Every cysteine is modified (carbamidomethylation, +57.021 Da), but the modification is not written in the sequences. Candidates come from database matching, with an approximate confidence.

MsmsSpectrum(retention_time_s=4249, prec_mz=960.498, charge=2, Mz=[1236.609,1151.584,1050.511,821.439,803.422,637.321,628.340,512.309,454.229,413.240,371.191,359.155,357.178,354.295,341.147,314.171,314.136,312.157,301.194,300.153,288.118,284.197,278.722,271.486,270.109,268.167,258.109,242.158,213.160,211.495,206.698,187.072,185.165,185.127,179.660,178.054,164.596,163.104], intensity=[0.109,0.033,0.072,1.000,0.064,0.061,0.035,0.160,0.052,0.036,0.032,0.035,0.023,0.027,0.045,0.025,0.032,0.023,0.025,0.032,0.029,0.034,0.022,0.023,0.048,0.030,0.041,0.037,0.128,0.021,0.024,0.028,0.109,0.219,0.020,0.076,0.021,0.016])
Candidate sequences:
1. VLAGETLSVNDPPDVLDR(+10) | 99%
Mods: a heavy SILAC label on R18
Formula: C76[13C]6H136N18[15N]4O30
Intensity explained: 79%
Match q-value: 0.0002
Protein match: Interleukin enhancer-binding factor 3 (ILF3, Q12906)
Precursor neutral mass: 1918.981 Da
Residues whose order the peaks leave open: V1-L2, G4-L7, S8-V9, N10-D11, P12-D14
Fragment ions:
| m/z | ion |
|---|---|
| 185.127 | y1 |
| 300.153 | y2 |
| 413.240 | y3 |
| 512.309 | y4 |
| 821.439 | y7 |
| 1050.511 | y9 |
| 1236.609 | y11 |
| 213.160 | b2 |
| 284.197 | b3 |
| 803.422 | y7-18 |
| 185.165 | a2 |
| 187.072 | int. GE |
| 258.109 | int. AGE |
| 270.109 | int. GET-18 |
| 288.118 | int. GET |
| 312.157 | int. PDV |
| 359.155 | int. AGET |
| 371.191 | int. LAGE |
| 637.321 | int. PPDVLD |

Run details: The sample was taken from Homo sapiens. SILAC labelling (light naive, heavy SBP-eIF4A1); streptavidin pulldown from lysates; pulldowns pooled; LC-MS/MS on Q Exactive. Conditions of this sample: strain: HEK293; material: cells; extract: streptavidin pulldown; silac mix: light naive cells vs heavy SBP-tagged eIF4A1-expressing cells. Proteins were proteolysed with trypsin. Acquisition instrument: Q Exactive.